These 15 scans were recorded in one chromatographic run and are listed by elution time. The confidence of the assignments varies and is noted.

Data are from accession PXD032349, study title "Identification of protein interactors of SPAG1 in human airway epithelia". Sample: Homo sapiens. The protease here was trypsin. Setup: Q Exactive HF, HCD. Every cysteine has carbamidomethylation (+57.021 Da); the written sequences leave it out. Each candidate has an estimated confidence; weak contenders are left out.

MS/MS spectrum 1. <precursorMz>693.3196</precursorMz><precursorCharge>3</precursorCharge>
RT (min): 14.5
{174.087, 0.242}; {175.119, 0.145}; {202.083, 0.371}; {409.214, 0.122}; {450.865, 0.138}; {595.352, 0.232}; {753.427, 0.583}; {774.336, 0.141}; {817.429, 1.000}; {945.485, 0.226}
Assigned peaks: 175.119: y(1) +R, 817.429: y(7), 409.214: y(7)^2, 945.485: y(8) +Q, 202.083: b(2) +NS, 753.427: y(7)-CH4SO, 174.087: a(2)
Best candidate: NSGTQSDGEEKQPGLVM[+15.9949]ER 60%
Observed mass: 2076.937 Da

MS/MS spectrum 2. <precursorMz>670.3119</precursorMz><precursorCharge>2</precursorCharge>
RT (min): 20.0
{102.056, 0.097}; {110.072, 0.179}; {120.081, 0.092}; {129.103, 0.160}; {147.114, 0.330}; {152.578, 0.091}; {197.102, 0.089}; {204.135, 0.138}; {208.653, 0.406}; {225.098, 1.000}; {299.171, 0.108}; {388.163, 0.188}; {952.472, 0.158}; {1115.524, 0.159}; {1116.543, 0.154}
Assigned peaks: 147.114: y(1) +K, 952.472: y(8), 1115.524: y(9) +Y, 225.098: b(2) +SH, 388.163: b(3) +Y, 129.103: y(1)-H2O, 197.102: a(2), 102.056: imm. E, 110.072: imm. H
Best candidate: SHYGYEVEEVK 90%
Molecular formula: C60H86N14O21 | Share of listed intensity explained: 70% | Observed mass: 1338.609 Da | Order not fixed by the main ion series: S1-H2, G4-V10

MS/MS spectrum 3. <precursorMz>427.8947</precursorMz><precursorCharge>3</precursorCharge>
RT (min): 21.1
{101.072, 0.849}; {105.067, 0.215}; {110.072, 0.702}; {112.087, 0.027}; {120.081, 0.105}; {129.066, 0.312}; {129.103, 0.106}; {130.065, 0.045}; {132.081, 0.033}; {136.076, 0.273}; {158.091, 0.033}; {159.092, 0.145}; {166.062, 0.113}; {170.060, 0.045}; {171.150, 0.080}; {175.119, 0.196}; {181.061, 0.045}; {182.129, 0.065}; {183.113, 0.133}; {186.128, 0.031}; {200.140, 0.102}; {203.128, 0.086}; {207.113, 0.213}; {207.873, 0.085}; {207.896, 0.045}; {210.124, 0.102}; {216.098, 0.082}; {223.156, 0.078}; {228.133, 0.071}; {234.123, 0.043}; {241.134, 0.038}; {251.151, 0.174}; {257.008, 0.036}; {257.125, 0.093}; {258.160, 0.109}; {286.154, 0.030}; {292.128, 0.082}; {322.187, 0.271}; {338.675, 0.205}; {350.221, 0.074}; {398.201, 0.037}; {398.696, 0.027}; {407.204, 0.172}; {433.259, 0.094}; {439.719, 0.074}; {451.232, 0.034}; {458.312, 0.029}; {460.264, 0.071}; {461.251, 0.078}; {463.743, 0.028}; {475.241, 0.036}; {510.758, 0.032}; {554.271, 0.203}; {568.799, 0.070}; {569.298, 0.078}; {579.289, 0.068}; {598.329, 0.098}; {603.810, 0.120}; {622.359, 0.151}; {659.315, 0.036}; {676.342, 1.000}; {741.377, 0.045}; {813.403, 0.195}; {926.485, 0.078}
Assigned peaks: 175.119: y(1) +R, 322.187: y(2) +F, 451.232: y(3) +E, 579.289: y(4) +Q, 676.342: y(5) +P, 338.675: y(5)^2, 813.403: y(6) +H, 407.204: y(6)^2, 926.485: y(7) +I, 463.743: y(7)^2, 129.066: b(2) +GA, 257.125: b(3) +Q, 158.091: y(1)-NH3, 659.315: y(5)-NH3, 398.201: y(6)-H2O^2, 568.799: y(9)-NH3^2, 101.072: a(2), 200.140: internal QV-CO, 223.156: internal IH-CO, 228.133: internal QV, 251.151: internal IH, 350.221: internal VIH, 110.072: imm. H, 112.087: imm. R-NH3, 120.081: imm. F, 569.298: y(9)-NH3^2 M+1
Best candidate: GAQVIHPQEFR 99%
Molecular formula: C57H88N18O16 | Share of listed intensity explained: 60% | Observed mass: 1280.662 Da | Order not fixed by the main ion series: G1-A2

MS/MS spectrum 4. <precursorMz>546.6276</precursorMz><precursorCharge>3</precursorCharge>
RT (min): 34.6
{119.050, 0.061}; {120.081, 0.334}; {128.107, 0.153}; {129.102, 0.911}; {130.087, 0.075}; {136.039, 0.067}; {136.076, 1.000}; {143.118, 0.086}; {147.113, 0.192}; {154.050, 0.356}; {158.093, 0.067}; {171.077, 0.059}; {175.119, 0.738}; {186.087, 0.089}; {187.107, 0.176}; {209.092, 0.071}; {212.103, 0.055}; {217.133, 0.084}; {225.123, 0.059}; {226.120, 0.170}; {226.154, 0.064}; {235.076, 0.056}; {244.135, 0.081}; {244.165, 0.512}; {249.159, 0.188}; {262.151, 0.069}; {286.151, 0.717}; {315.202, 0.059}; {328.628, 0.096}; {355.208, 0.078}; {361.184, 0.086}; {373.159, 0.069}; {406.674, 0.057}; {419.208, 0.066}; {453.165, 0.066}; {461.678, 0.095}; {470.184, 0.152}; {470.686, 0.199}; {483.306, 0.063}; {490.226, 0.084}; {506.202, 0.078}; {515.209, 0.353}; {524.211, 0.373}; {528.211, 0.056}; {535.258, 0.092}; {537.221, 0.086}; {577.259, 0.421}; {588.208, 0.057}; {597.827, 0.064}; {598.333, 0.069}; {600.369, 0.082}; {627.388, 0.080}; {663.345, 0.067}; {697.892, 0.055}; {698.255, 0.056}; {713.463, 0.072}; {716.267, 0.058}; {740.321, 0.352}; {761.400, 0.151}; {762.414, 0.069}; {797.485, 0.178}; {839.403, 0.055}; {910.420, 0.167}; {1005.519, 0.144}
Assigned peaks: 147.113: y(1) +K, 244.165: y(2) +P, 315.202: y(3) +A, 600.369: y(6) +AIT, 713.463: y(7) +L, 597.827: y(11)^2, 406.674: b(7)^2, 129.102: y(1)-H2O, 130.087: y(1)-NH3, 226.154: y(2)-H2O, 226.120: b(2)-H2O, 598.333: y(11)^2 M+1
Best candidate: DKEACAHLLAITAPK 90%
Molecular formula: C71H120N20O22S | Share of listed intensity explained: 21% | Observed mass: 1636.861 Da | Order not fixed by the main ion series: D1-A4, C5-H7, A10-T12

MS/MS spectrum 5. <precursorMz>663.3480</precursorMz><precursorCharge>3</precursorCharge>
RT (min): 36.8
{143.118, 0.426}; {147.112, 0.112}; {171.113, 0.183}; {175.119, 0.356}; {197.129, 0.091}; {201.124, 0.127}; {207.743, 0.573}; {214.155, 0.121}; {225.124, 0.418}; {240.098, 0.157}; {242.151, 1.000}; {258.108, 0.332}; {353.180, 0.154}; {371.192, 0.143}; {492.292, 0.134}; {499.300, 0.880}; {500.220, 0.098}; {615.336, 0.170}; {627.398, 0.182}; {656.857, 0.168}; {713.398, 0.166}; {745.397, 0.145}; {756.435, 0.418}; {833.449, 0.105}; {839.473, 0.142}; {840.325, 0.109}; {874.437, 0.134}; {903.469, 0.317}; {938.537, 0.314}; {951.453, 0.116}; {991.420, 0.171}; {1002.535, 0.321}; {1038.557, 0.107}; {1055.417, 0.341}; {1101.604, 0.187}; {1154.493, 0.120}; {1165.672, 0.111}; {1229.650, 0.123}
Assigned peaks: 175.119: y(1) +R, 499.300: y(4) +PNI, 627.398: y(5) +K, 756.435: y(6) +E, 903.469: y(7) +M[+15.9949], 1002.535: y(8) +V, 1101.604: y(9) +V, 1229.650: y(11) +GA, 615.336: y(11)^2, 745.397: y(13)^2 +LM[+15.9949], 242.151: b(2) +LQ, 371.192: b(3) +E, 839.473: y(7)-CH4SO, 938.537: y(8)-CH4SO, 1165.672: y(11)-CH4SO, 713.398: y(13)-CH4SO^2, 225.124: b(2)-NH3, 353.180: b(3)-H2O, 214.155: a(2), 143.118: internal AV-CO, 171.113: internal AV, 240.098: internal QE-H2O, 258.108: internal QE
Best candidate: LQEQLM[+15.9949]GAVVM[+15.9949]EKPNIR 99%
Molecular formula: C84H146N24O27S2 | Share of listed intensity explained: 73% | Observed mass: 1987.022 Da | Order not fixed by the main ion series: L1-Q2, L5-M6, G7-A8, P14-I16

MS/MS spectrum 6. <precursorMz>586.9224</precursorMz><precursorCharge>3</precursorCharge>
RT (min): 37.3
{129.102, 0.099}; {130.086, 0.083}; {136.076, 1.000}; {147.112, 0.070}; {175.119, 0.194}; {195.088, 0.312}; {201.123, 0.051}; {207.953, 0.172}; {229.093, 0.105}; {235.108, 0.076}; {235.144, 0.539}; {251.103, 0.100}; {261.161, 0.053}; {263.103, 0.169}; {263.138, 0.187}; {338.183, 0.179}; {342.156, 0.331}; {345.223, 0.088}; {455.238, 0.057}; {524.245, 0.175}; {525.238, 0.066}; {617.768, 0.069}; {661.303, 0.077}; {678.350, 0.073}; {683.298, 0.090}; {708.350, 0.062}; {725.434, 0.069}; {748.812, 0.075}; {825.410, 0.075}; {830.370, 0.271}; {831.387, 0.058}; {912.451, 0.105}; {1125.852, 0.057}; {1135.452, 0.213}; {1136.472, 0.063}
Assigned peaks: 175.119: y(1) +R, 338.183: y(2) +Y, 524.245: y(4) +GE, 661.303: y(5) +H, 1135.452: y(9), 617.768: y(10)^2 +V, 748.812: y(12)^2 +FD, 263.138: b(2) +YV, 525.238: b(4) +FD, 235.144: a(2), 195.088: internal HG, 235.108: internal FD-CO, 263.103: internal FD, 136.076: imm. Y
Best candidate: YVFDVGCEQHGEYR 99%
Molecular formula: C77H107N21O25S | Share of listed intensity explained: 61% | Observed mass: 1757.745 Da | Order not fixed by the main ion series: Y1-V2, F3-D4, G6-Q9, G11-E12

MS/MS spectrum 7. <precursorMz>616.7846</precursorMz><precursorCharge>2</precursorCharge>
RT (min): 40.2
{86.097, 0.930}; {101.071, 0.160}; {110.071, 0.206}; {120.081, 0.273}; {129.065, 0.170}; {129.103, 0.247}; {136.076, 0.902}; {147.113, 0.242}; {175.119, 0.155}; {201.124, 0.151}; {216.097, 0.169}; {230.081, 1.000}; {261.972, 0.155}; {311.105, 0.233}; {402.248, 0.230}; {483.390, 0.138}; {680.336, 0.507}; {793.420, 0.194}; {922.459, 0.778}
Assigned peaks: 175.119: y(1) +R, 402.248: y(3) +LN, 680.336: y(5) +YD, 793.420: y(6) +L, 922.459: y(7) +E, 311.105: b(2) +YM[+15.9949], 86.097: imm. L/I, 136.076: imm. Y
Best candidate: YM[+15.9949]ELYDLNR 99%
Molecular formula: C54H81N13O18S | Share of listed intensity explained: 57% | Observed mass: 1231.555 Da | Order not fixed by the main ion series: Y1-M2, Y5-D6, L7-N8

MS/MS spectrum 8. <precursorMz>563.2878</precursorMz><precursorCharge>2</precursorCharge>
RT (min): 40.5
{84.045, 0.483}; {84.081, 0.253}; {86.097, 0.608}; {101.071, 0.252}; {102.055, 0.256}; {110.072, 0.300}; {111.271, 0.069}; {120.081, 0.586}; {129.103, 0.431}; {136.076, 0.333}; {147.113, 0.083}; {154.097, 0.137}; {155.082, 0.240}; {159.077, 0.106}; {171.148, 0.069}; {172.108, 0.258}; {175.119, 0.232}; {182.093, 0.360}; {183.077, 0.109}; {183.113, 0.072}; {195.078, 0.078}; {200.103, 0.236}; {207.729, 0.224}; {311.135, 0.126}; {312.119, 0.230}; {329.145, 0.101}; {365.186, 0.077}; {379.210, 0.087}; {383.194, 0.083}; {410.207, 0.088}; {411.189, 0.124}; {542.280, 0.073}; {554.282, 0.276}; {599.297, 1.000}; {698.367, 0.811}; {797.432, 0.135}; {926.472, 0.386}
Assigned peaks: 175.119: y(1) +R, 379.210: y(3) +FG, 542.280: y(4) +Y, 599.297: y(5) +G, 698.367: y(6) +V, 797.432: y(7) +V, 926.472: y(8) +E, 200.103: b(2) +QA, 329.145: b(3) +E, 182.093: b(2)-H2O, 183.077: b(2)-NH3, 311.135: b(3)-H2O, 312.119: b(3)-NH3, 410.207: b(4)-H2O, 411.189: b(4)-NH3, 101.071: a(1), 172.108: a(2), 554.282: precursor-H2O^2, 84.045: imm. E-H2O, 102.055: imm. E, 120.081: imm. F, 136.076: imm. Y
Best candidate: QAEVVGYFGR 99%
Molecular formula: C51H76N14O15 | Share of listed intensity explained: 70% | Observed mass: 1124.561 Da | Order not fixed by the main ion series: Q1-A2, F8-G9

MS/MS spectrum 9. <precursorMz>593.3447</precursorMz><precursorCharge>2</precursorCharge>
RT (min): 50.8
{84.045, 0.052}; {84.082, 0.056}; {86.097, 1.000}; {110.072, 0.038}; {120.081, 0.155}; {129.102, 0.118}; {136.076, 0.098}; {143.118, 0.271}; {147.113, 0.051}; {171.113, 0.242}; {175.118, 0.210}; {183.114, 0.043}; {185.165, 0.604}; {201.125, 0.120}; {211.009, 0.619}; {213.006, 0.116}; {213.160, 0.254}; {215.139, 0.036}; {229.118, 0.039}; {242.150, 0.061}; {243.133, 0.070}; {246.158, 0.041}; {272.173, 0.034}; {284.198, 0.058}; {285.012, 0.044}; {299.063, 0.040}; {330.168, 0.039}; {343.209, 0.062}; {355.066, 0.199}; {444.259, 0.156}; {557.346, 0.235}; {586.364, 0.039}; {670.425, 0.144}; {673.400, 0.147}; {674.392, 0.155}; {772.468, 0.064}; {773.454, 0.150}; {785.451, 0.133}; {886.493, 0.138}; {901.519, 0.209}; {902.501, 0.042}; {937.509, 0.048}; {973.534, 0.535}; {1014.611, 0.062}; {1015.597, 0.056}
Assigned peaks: 175.118: y(1) +R, 272.173: y(2) +P, 343.209: y(3) +A, 444.259: y(4) +T, 557.346: y(5) +L, 670.425: y(6) +I, 785.451: y(7) +D, 886.493: y(8) +T, 973.534: y(9) +S, 213.160: b(2) +VL, 185.165: a(2), 183.114: internal LS-H2O, 201.125: internal LS, 215.139: internal LT, 229.118: internal DI, 330.168: internal TDI, 86.097: imm. L/I
Best candidate: VLSTDILTAPR 99%
Molecular formula: C52H92N14O17 | Share of listed intensity explained: 53% | Observed mass: 1184.675 Da | Order not fixed by the main ion series: V1-L2

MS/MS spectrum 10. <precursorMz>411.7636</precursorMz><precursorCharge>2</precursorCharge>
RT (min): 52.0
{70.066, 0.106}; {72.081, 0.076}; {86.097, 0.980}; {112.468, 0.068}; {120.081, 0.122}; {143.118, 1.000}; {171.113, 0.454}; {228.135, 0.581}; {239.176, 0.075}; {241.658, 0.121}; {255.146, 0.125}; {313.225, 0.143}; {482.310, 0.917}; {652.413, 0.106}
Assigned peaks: 482.310: y(4), 241.658: y(4)^2, 652.413: y(6) +GL, 171.113: b(2) +GL, 228.135: b(3) +G, 255.146: y(2)-NH3, 143.118: a(2), 70.066: imm. P, 86.097: imm. L/I
Best candidate: GLGLPLPR 90%
Molecular formula: C38H67N11O9 | Share of listed intensity explained: 90% | Observed mass: 821.513 Da | Order not fixed by the main ion series: G1-L2, P5-R8

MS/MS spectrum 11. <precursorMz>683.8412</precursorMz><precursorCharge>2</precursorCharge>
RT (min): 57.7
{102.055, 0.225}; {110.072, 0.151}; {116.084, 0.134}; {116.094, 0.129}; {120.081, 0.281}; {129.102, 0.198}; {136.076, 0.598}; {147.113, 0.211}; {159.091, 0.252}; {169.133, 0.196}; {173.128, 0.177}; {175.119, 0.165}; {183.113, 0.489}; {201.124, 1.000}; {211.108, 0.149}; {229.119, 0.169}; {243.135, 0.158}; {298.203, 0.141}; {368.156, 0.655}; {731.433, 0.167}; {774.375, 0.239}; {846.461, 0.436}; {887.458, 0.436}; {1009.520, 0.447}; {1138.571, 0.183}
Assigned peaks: 147.113: y(1) +K, 731.433: y(7), 846.461: y(8) +D, 1009.520: y(9) +Y, 1138.571: y(10) +E, 229.119: b(2) +EV, 129.102: y(1)-H2O, 211.108: b(2)-H2O, 102.055: a(1), 201.124: a(2), 243.135: internal EL, 136.076: imm. Y
Best candidate: EVEYDELSAALK 90%
Molecular formula: C60H95N13O23 | Share of listed intensity explained: 53% | Observed mass: 1365.668 Da | Order not fixed by the main ion series: E1-V2, E6-L11

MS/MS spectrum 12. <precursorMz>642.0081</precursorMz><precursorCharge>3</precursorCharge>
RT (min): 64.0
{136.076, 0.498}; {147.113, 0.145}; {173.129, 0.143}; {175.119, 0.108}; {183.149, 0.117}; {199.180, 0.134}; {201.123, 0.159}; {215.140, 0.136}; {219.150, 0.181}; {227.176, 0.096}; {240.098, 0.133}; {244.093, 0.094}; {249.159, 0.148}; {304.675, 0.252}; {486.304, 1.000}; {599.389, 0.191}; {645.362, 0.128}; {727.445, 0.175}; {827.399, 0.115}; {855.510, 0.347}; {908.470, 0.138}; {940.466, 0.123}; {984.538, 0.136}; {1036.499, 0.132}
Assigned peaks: 175.119: y(1) +R, 486.304: y(4) +PTL, 599.389: y(5) +L, 727.445: y(6) +Q, 855.510: y(7) +Q, 984.538: y(8) +E, 827.399: b(8), 940.466: b(9) +L, 215.140: internal TL
Best candidate: VAEQAQEALEQQLPTLR 90%
Molecular formula: C82H138N24O29 | Share of listed intensity explained: 48% | Observed mass: 1923.002 Da | Order not fixed by the main ion series: V1-A8, P14-L16

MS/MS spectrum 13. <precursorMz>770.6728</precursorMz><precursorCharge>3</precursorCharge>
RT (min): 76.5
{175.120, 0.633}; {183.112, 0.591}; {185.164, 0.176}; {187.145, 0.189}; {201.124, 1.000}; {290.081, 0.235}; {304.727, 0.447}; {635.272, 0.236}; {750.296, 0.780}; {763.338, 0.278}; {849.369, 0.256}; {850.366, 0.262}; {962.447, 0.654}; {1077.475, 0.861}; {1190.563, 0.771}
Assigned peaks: 175.120: y(1) +R, 635.272: y(4) +YCH, 750.296: y(5) +D, 849.369: y(6) +V, 962.447: y(7) +L, 1077.475: y(8) +D, 1190.563: y(9) +L, 201.124: a(2), 290.081: internal CE, 850.366: y(6) M+1
Best candidate: EVCESAEDTVLDLVDYCHR 90%
Molecular formula: C95H148N26O37S2 | Share of listed intensity explained: 77% | Observed mass: 2308.997 Da | Order not fixed by the main ion series: E1-V10, Y16-H18

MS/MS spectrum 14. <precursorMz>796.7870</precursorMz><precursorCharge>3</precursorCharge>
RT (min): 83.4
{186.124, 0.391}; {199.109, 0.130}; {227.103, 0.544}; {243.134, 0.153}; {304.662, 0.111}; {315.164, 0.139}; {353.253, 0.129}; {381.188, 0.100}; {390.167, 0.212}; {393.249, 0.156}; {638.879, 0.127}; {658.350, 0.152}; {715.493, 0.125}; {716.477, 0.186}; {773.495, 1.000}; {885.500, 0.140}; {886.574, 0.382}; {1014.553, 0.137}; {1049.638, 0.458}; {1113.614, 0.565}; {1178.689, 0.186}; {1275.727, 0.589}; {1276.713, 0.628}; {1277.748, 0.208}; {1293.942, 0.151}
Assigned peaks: 393.249: y(3) +FVK, 716.477: y(6) +PLL, 773.495: y(7) +G, 886.574: y(8) +L, 1049.638: y(9) +Y, 1178.689: y(10) +E, 1275.727: y(11) +P, 186.124: b(2) +GK, 315.164: b(3) +E, 658.350: b(6) +TEL, 885.500: b(8) +KV, 1014.553: b(9) +E, 1113.614: b(10) +V, 199.109: internal PE-CO, 227.103: internal PE, 243.134: internal EL, 390.167: internal PEY
Best candidate: GKETELKVEVPEYLGPLLFVK 99%
Molecular formula: C113H182N24O32 | Share of listed intensity explained: 78% | Observed mass: 2387.339 Da | Order not fixed by the main ion series: G1-K2, T4-L6, K7-V8, P16-L18, F19-K21

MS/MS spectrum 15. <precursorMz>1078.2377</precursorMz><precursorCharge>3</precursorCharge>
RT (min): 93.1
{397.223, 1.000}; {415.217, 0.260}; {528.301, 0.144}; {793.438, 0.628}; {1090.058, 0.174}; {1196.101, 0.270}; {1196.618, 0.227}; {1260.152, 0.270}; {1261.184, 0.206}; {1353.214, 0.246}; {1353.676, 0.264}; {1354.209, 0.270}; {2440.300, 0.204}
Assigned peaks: 793.438: y(8), 397.223: y(8)^2, 1196.101: y(24)^2, 1260.152: y(25)^2 +K, 1353.214: y(26)^2 +W, 415.217: b(4), 528.301: b(5) +I, 2440.300: b(23)
Best candidate: LTAEIWKDVEGIVGLEQVSSLGDGPPGGRPR 60%
Observed mass: 3231.691 Da